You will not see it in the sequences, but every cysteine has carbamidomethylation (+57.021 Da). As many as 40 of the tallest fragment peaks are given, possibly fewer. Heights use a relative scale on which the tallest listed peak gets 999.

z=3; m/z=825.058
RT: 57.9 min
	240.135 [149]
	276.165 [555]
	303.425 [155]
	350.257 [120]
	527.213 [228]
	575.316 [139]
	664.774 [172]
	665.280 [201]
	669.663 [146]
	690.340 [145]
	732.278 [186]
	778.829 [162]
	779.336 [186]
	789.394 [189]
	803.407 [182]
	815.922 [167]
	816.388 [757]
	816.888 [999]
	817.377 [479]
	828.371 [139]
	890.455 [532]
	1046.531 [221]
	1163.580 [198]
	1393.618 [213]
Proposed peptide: RETDDDSPHFQVEVIGEKDTR (prob. 0.90)
Modifications: none; Molecular formula: C103H161N31O40; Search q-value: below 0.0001; Protein match: DUF2278 family protein (BATR1942_13790, A0ABM5M0W9); Location: 18-38; Observed mass: 2472.152 Da
Annotated peaks:
	240.135 [149] <?>
	276.165 [555] <y2+>
	303.425 [155] <?>
	350.257 [120] <?>
	527.213 [228] <b9++>
	575.316 [139] <?>
	664.774 [172] <b11++>
	665.280 [201] <b11++ 13C>
	669.663 [146] <?>
	690.340 [145] <?>
	732.278 [186] <b6+>
	778.829 [162] <b13++>
	779.336 [186] <b13++ 13C>
	789.394 [189] <?>
	803.407 [182] <?>
	815.922 [167] <?>
	816.388 [757] <?>
	816.888 [999] <?>
	817.377 [479] <?>
	828.371 [139] <b14++>
	890.455 [532] <?>
	1046.531 [221] <y9+>
	1163.580 [198] <?>
	1393.618 [213] <?>

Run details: Material from Bacillus atrophaeus ATCC 9372 was analysed. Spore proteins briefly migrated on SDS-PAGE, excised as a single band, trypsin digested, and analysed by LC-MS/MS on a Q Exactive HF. Sample conditions: strain: ATCC 9372; material: spores; extract: SDS-PAGE single band, trypsin digest. Protein cleavage by trypsin. The mass spectrometer was Q Exactive HF.